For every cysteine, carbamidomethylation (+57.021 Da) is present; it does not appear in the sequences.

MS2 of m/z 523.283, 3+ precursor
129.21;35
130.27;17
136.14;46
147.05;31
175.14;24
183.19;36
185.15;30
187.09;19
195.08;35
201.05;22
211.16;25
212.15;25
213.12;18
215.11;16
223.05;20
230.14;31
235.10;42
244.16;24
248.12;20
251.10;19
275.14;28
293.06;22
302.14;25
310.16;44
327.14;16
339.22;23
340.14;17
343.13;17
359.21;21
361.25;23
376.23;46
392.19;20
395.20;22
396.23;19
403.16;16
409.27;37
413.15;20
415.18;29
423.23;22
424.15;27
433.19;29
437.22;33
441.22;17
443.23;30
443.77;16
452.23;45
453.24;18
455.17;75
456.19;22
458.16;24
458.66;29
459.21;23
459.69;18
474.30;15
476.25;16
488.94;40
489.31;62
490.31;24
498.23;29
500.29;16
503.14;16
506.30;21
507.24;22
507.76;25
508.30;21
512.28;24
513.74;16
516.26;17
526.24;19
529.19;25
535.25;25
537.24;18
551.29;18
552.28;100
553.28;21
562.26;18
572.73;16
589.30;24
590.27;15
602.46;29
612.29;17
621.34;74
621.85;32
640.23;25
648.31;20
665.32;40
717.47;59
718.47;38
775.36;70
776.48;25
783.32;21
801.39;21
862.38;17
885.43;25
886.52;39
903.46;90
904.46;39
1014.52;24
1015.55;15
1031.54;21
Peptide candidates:
#1 KNPDPLQGEDLLTK 99%
Calculated mass: 1566.8253 Da
Intensity explained: 26%
Bond coverage: 9 of 13
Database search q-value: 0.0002
Protein match: Transcriptional regulator AbrB (Tery_1859, Q114F9)
Location: 5-18
Organism: Trichodesmium erythraeum
Residues whose order the peaks leave open: K1-D4, G8-E9
What each peak is:
- 147.05: y1
- 215.11: a2
- 248.12: y2
- 361.25: y3
- 437.22: b4-H2O
- 452.23: y8++
- 455.17: b4
- 456.19: b4 13C
- 474.30: y4
- 535.25: b5-NH3
- 552.28: b5
- 553.28: b5 13C
- 589.30: y5
- 648.31: b6-NH3
- 665.32: b6
- 775.36: y7
- 776.48: y7 13C
- 903.46: y8
- 904.46: y8 13C

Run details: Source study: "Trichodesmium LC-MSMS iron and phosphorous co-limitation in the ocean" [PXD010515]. Taxonomy: Trichodesmium erythraeum IMS101. Recorded for this sample: strain: IMS101. The proteins had been digested by trypsin. Run on Orbitrap Fusion. Fragment tolerance: 0.5 m/z.